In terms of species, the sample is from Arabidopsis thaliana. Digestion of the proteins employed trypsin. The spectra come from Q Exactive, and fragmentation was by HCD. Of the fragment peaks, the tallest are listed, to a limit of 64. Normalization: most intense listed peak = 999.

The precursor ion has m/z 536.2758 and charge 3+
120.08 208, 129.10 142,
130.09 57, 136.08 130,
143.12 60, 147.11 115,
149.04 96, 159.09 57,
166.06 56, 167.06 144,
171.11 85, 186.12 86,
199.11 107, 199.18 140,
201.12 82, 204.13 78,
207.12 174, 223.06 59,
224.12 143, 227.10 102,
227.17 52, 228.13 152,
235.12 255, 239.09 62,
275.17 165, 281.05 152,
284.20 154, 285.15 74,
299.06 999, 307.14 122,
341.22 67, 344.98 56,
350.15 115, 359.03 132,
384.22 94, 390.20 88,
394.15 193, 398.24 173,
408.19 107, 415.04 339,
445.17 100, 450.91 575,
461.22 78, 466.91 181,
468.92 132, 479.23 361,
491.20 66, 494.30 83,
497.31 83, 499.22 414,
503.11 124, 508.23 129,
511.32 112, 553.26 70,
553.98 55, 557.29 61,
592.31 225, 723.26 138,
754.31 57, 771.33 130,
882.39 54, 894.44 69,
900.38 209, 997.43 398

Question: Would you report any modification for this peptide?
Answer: Yes. Modification list: dioxidation on W9.

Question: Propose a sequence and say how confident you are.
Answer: IGIINVPEW(+31.99)YDAGK
Conf.: probable

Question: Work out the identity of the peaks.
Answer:
129.10,y1-18
130.09,y1-17
136.08,immonium Y
143.12,a2
147.11,y1
159.09,immonium W
171.11,b2
186.12,y2-18
204.13,y2
275.17,y3
284.20,b3
341.22,internal IIN
390.20,y4
398.24,internal GIIN
445.17,internal PEW(+31.99)
494.30,b5-17
499.22,y8^2+
511.32,b5
553.26,y5
723.26,internal PEW(+31.99)YD
754.31,y6-17
771.33,y6
997.43,y8

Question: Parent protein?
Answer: Chlorophyll a-b binding protein 4, chloroplastic (LHCA4, P27521), residues 119 to 132 (shared; other genes: 1).